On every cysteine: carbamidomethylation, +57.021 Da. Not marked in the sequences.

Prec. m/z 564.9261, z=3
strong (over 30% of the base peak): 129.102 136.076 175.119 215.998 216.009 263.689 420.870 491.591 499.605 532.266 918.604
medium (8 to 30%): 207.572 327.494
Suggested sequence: no peptide assigned
Precursor neutral mass: 1691.756 Da

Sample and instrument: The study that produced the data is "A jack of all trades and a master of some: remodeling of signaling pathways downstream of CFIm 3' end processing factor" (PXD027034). The sample is from Homo sapiens. Recorded for this sample: material: cultured cells (cell line). Tandem mass spectra were obtained on Q Exactive HF.